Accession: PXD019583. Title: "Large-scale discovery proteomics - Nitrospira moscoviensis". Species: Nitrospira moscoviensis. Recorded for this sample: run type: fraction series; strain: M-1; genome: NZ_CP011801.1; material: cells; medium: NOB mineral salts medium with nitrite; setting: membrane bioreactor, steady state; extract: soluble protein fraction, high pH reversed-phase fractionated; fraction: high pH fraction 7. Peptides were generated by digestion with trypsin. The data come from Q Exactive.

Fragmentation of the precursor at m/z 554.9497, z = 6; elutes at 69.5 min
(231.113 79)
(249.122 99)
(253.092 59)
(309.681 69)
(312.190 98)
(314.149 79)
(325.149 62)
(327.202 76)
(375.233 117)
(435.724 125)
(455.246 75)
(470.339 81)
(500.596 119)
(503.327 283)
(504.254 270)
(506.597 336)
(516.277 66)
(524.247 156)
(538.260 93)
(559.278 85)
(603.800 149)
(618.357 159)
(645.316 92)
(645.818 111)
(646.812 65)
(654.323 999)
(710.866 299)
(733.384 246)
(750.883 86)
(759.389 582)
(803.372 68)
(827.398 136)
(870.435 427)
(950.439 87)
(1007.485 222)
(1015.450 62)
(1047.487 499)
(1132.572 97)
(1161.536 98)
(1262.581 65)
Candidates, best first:
1. AIFTTNPFVRPDDYGIPITAQHHDDKTVR (confidence 90%)
Mods: none; Theoretical neutral mass: 3323.6687 Da; Error: -4.3 ppm; Explained intensity: 73%; Backbone bonds with an ion: 10 of 28; Protein's organism: Nitrospira moscoviensis; Cleavage: one end was not made by the enzyme
Ions assigned: internal FT-H2O = 231.113, internal FT = 249.122, internal HD = 253.092, y5++ = 309.681, internal PIT = 312.190, y3 = 375.233, y7++ = 435.724, y4 = 503.327, y8++ = 504.254, y13+++ = 506.597, b5-H2O = 516.277, y9-H2O++ = 559.278, y10++ = 603.800, y5 = 618.357, y11-H2O++ = 645.316, y11-NH3++ = 645.818, y11++ = 654.323, y12++ = 710.866, y6 = 733.384, y13-NH3++ = 750.883, y13++ = 759.389, y7 = 870.435, y8 = 1007.485